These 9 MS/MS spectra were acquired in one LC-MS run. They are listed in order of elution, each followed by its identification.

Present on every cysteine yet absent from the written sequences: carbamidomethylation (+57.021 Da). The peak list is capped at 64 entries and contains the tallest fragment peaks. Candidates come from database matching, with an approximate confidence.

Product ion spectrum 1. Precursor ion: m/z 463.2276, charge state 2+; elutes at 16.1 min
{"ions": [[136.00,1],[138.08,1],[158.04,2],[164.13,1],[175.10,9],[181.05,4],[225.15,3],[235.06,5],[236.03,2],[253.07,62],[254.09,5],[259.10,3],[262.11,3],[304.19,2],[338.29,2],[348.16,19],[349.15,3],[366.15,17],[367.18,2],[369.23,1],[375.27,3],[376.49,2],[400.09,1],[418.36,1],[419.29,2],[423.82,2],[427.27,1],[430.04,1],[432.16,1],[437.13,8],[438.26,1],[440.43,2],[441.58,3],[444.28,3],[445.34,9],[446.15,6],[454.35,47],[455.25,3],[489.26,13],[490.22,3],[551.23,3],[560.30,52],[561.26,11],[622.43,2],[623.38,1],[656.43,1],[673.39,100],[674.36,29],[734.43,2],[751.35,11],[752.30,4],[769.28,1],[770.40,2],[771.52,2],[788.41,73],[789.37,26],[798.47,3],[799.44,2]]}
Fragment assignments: 175.10 [y1], 375.27 [y3], 489.26 [y4], 560.30 [y5], 673.39 [y6], 788.41 [y7], 253.07 [b2], 366.15 [b3], 437.13 [b4], 551.23 [b5], 622.43 [b6], 751.35 [b7], 770.40 [y7-H2O], 235.06 [b2-H2O], 348.16 [b3-H2O], 225.15 [a2], 454.35 [precursor-H2O(2+)], 367.18 [b3 isotope], 438.26 [b4 isotope], 490.22 [y4 isotope], 561.26 [y5 isotope], 623.38 [b6 isotope], 674.36 [y6 isotope], 752.30 [b7 isotope], 789.37 [y7 isotope]
Peptide: HDIANAER (0.99)
Molecular formula: C37H60N14O14
Cleavages seen: 7 of 7
Species: Mycobacterium tuberculosis
Observed mass: 924.441 Da

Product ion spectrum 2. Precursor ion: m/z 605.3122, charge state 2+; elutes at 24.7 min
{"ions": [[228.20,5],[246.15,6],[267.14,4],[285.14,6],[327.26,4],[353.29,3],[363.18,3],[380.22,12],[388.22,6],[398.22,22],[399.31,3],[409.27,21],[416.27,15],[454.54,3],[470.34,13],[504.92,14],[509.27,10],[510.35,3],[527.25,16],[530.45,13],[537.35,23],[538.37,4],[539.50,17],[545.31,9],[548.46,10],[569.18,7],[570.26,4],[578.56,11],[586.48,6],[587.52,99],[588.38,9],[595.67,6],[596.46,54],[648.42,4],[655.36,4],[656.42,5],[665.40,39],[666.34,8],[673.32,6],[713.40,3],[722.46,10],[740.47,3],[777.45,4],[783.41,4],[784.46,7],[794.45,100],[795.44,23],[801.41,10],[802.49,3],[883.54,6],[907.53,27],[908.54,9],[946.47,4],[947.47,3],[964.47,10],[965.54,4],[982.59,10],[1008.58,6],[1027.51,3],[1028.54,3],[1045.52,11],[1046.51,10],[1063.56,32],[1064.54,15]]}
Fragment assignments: 246.15 [y2], 409.27 [y3], 537.35 [y4], 665.40 [y5], 794.45 [y6], 907.53 [y7], 1008.58 [y8], 504.92 [y8(2+)], 548.46 [y9(2+)], 416.27 [b5], 545.31 [b6], 673.32 [b7], 801.41 [b8], 964.47 [b9], 1063.56 [b10], 228.20 [y2-H2O], 648.42 [y5-NH3], 777.45 [y6-NH3], 539.50 [y9-H2O(2+)], 285.14 [b4-H2O], 398.22 [b5-H2O], 527.25 [b6-H2O], 655.36 [b7-H2O], 656.42 [b7-NH3], 783.41 [b8-H2O], 784.46 [b8-NH3], 946.47 [b9-H2O], 1045.52 [b10-H2O], 388.22 [a5], 596.46 [precursor-H2O(2+)], 399.31 [b5-H2O isotope], 538.37 [y4 isotope], 666.34 [y5 isotope], 795.44 [y6 isotope], 802.49 [b8 isotope], 908.54 [y7 isotope], 965.54 [b9 isotope], 1064.54 [b10 isotope]
Peptide: GGSTLEQQYVK (0.99)
Molecular formula: C52H84N14O19
Cleavages seen: 9 of 10
Species: Mycobacterium tuberculosis
Observed mass: 1208.610 Da

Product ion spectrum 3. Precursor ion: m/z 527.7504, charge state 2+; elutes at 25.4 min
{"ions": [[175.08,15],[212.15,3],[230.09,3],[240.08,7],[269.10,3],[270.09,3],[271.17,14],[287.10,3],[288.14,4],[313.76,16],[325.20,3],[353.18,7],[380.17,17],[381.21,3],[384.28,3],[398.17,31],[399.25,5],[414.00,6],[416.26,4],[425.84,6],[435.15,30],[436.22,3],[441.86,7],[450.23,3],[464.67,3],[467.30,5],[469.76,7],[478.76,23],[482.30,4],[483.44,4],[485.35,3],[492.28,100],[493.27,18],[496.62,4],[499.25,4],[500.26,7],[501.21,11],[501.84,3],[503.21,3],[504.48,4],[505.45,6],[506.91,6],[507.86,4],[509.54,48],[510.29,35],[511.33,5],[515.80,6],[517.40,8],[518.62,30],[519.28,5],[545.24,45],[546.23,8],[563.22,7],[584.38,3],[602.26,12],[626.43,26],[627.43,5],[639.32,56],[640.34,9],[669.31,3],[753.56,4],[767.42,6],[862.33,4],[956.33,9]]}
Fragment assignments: 175.08 [y1], 435.15 [y3], 492.28 [y4], 639.32 [y5], 767.42 [y6], 288.14 [b3], 416.26 [b4], 563.22 [b5], 398.17 [b4-H2O], 545.24 [b5-H2O], 602.26 [b6-H2O], 862.33 [b8-H2O], 518.62 [precursor-H2O(2+)], 436.22 [y3 isotope], 493.27 [y4 isotope], 640.34 [y5 isotope]
Peptide: EGTQFGPYR (0.99)
Molecular formula: C47H67N13O15
Cleavages seen: 5 of 8
Species: Mycobacterium tuberculosis
Observed mass: 1053.486 Da

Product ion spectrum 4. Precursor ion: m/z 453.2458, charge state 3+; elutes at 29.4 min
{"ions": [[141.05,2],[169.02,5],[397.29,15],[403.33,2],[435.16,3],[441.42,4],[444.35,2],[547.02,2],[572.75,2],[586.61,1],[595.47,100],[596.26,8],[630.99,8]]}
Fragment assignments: 444.35 [y3], 595.47 [y10(2+)], 397.29 [y10(3+)], 630.99 [y11(2+)], 169.02 [b2], 141.05 [a2]
Peptide: PAPSAEVFDRLR (0.90)
Molecular formula: C60H96N18O18
Cleavages seen: 3 of 11
Species: Mycobacterium tuberculosis
Observed mass: 1356.716 Da

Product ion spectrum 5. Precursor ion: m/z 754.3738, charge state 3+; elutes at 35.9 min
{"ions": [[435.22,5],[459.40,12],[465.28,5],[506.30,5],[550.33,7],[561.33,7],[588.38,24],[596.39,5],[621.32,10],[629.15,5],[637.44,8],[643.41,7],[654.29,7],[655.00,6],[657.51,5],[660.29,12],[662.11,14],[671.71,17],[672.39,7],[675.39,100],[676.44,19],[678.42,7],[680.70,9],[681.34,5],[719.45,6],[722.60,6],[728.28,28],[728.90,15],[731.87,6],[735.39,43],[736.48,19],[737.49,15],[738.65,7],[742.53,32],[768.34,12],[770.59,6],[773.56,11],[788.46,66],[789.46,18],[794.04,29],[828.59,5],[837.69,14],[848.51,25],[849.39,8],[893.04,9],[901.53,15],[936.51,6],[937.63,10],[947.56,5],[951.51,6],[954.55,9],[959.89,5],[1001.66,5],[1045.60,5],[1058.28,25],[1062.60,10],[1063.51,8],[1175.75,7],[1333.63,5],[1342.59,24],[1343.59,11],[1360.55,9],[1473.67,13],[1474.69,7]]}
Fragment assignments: 459.40 [y4], 588.38 [y5], 675.39 [y6], 788.46 [y7], 901.53 [y8], 1045.60 [y10], 654.29 [y12(2+)], 959.89 [y17(2+)], 506.30 [b5], 621.32 [b6], 768.34 [b7], 954.55 [b9], 637.44 [b12(2+)], 1360.55 [b13], 680.70 [b13(2+)], 1473.67 [b14], 794.04 [b15(2+)], 837.69 [b16(2+)], 937.63 [b18(2+)], 1001.66 [b19(2+)], 1058.28 [b20(2+)], 936.51 [b9-H2O], 1342.59 [b13-H2O], 671.71 [b13-H2O(2+)], 728.28 [b14-H2O(2+)], 828.59 [b16-H2O(2+)], 893.04 [b17-H2O(2+)], 676.44 [y6 isotope], 789.46 [y7 isotope], 1343.59 [b13-H2O isotope], 1474.69 [b14 isotope]
Peptide: LGTAYDFSVDM(ox)GSLISEAQLK (0.99)
Molecular formula: C99H157N23O35S
Cleavages seen: 15 of 20
Species: Mycobacterium tuberculosis
Observed mass: 2260.100 Da

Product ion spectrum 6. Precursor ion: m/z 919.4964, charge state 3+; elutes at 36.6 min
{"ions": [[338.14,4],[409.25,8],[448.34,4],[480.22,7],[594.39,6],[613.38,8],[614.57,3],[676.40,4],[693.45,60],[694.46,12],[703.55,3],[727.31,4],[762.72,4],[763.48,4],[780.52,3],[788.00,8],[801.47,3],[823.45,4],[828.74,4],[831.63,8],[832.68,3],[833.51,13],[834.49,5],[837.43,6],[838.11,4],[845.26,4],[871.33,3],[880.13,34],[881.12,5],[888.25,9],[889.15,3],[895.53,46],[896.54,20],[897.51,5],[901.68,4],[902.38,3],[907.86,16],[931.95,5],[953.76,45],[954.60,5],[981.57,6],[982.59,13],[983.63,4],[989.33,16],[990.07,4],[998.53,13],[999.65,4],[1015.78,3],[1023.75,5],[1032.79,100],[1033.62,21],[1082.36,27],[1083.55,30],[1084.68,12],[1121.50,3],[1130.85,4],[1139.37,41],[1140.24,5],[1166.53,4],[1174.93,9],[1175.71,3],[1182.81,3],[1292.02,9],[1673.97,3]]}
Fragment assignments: 613.38 [y5], 727.31 [y6], 895.53 [y8], 448.34 [y8(2+)], 982.59 [y9], 1083.55 [y10], 831.63 [y15(2+)], 880.13 [y16(2+)], 953.76 [y17(2+)], 989.33 [y18(2+)], 1032.79 [y19(2+)], 1082.36 [y20(2+)], 1139.37 [y21(2+)], 1174.93 [y22(2+)], 338.14 [b3], 409.25 [b4], 480.22 [b5], 594.39 [b6], 693.45 [b7], 998.53 [b10], 788.00 [b15(2+)], 1673.97 [b16], 837.43 [b16(2+)], 888.25 [b17(2+)], 1015.78 [b20(2+)], 1292.02 [b25(2+)], 676.40 [b7-NH3], 833.51 [b9-H2O], 981.57 [b10-NH3], 614.57 [y5 isotope], 694.46 [b7 isotope], 896.54 [y8 isotope], 983.63 [y9 isotope], 999.65 [b10 isotope], 1084.68 [y10 isotope]
Peptide: (pyro)-QLIAANVSAFPHTQLVTSPANPEIVR (0.99)
Molecular formula: C124H198N34O37
Cleavages seen: 16 of 25
Observed mass: 2755.467 Da

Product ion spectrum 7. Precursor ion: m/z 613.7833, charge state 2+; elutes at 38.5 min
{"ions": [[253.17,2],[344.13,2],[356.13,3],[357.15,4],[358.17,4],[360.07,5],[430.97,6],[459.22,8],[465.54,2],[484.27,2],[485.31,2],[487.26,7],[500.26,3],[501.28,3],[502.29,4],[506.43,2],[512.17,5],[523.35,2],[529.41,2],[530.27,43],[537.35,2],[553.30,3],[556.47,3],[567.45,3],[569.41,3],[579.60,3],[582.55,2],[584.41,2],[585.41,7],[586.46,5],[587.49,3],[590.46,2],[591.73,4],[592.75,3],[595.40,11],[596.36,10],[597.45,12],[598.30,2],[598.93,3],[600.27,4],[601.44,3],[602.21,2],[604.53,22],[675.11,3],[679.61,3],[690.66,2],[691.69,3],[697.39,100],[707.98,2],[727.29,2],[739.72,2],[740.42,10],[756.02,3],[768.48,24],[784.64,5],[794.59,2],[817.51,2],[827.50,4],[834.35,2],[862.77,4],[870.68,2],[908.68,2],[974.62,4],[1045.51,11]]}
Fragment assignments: 253.17 [y2], 487.26 [y4], 600.27 [y5], 697.39 [y6], 768.48 [y7], 360.07 [b3], 459.22 [b4], 530.27 [b5], 740.42 [b7], 827.50 [b8], 974.62 [b9], 1045.51 [b10], 512.17 [b5-H2O], 502.29 [a5], 604.53 [precursor-H2O(2+)]
Peptide: DDEVAPLSFAY (0.99)
Molecular formula: C56H79N11O20
Cleavages seen: 8 of 10
Observed mass: 1225.552 Da

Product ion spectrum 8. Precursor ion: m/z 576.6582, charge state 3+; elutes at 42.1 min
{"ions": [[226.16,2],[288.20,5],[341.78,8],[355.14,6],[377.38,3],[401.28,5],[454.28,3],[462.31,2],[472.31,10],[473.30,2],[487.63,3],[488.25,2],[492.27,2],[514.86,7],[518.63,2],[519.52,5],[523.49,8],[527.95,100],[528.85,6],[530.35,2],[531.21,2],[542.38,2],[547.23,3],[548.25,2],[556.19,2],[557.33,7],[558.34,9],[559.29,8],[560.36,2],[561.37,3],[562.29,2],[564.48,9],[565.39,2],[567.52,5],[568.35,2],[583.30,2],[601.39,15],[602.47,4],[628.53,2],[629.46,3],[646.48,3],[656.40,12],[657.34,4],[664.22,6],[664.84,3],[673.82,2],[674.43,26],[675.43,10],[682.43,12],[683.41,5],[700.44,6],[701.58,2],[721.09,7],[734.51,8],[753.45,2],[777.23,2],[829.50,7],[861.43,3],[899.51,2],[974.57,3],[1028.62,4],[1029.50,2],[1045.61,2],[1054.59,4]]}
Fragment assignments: 288.20 [y2], 401.28 [y3], 472.31 [y4], 601.39 [y5], 700.44 [y6], 829.50 [y7], 1054.59 [y9], 527.95 [y9(2+)], 734.51 [y14(2+)], 674.43 [b7], 899.51 [b9], 1028.62 [b10], 514.86 [b10(2+)], 564.48 [b11(2+)], 454.28 [y4-H2O], 682.43 [y6-H2O], 557.33 [b6-H2O], 558.34 [b6-NH3], 656.40 [b7-H2O], 753.45 [b8-H2O], 473.30 [y4 isotope], 602.47 [y5 isotope], 657.34 [b7-H2O isotope], 675.43 [b7 isotope], 701.58 [y6 isotope], 1029.50 [b10 isotope]
Peptide: IFGGSIVPQEVEALLR (0.99)
Molecular formula: C79H130N20O23
Cleavages seen: 8 of 15
Species: Mycobacterium tuberculosis
Observed mass: 1726.953 Da

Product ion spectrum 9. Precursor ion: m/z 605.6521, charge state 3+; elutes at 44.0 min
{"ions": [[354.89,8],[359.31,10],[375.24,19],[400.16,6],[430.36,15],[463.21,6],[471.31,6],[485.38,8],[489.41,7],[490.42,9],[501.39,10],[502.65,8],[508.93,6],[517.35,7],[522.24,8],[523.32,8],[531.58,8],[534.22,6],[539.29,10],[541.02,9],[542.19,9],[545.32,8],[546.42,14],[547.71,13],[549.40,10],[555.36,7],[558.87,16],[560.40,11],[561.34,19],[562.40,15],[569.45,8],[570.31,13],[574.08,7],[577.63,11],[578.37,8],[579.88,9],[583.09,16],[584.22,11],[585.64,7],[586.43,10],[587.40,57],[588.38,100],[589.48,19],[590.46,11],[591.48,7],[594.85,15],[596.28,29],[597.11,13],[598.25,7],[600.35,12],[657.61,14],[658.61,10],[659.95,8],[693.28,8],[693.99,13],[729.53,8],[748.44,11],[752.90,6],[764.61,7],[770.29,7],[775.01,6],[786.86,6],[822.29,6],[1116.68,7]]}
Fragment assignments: 359.31 [y3], 430.36 [y4], 501.39 [y5], 600.35 [y6], 485.38 [y11(2+)], 586.43 [y13(2+)], 1116.68 [b13], 558.87 [b13(2+)], 764.61 [b18(2+)], 555.36 [b6-H2O], 545.32 [a6]
Peptide: SAGELDAMAAAGAVVAAALR (0.90)
Molecular formula: C76H131N23O26S
Cleavages seen: 8 of 19
Species: Mycobacterium tuberculosis
Observed mass: 1813.934 Da

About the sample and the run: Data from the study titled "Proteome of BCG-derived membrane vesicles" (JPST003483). The sample material stems from Mycobacterium tuberculosis variant bovis BCG. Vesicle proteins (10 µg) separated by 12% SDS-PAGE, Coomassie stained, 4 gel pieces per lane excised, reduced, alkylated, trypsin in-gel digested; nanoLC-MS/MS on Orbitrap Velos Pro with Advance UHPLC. Conditions of this sample: strain: BCG; material: membrane vesicles; extract: SDS-PAGE in-gel tryptic digest. The protease used was trypsin. The data come from LTQ Orbitrap Velos Pro. Fragment tolerance: 0.5 m/z.